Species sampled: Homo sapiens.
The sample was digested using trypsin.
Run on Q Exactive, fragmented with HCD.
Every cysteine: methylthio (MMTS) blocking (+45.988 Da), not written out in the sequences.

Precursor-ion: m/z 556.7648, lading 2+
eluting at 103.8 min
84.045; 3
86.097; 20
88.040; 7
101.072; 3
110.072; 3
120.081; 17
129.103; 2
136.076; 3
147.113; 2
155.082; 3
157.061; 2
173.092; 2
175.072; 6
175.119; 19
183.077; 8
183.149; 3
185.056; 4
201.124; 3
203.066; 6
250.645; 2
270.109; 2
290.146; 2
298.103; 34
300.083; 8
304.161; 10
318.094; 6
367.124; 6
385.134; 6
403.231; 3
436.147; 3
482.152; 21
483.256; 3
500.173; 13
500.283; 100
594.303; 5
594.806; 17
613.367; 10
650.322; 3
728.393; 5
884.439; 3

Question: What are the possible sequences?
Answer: (pyro)-QADSDIPLDR
Match probability: 0.99

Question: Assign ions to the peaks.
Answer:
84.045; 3 a1
86.097; 20 imm(L/I)
88.040; 7 imm(D)
101.072; 3 imm(Q)
110.072; 3 unassigned
120.081; 17 unassigned
129.103; 2 unassigned
136.076; 3 unassigned
147.113; 2 unassigned
155.082; 3 a2
157.061; 2 unassigned
173.092; 2 unassigned
175.072; 6 DS-CO internal
175.119; 19 y1
183.077; 8 b2
183.149; 3 unassigned
185.056; 4 DS-H2O internal
201.124; 3 unassigned
203.066; 6 DS internal
250.645; 2 unassigned
270.109; 2 a3
290.146; 2 y2
298.103; 34 b3
300.083; 8 DSD-H2O internal
304.161; 10 unassigned
318.094; 6 DSD internal
367.124; 6 b4-H2O
385.134; 6 b4
403.231; 3 y3
436.147; 3 unassigned
482.152; 21 b5-H2O
483.256; 3 y4-NH3
500.173; 13 unassigned
500.283; 100 y4
594.303; 5 unassigned
594.806; 17 unassigned
613.367; 10 y5
650.322; 3 unassigned
728.393; 5 y6
884.439; 3 unassigned

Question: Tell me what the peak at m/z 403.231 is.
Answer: The signal at m/z 403.231 corresponds to y3, namely the last 3 residues (LDR), charge 1+.

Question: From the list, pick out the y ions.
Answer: y1, y2, y3, y4, y5 and y6.

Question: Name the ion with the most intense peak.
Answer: Assignment for m/z 500.283: y4, i.e. the last 4 residues (PLDR), charge 1+.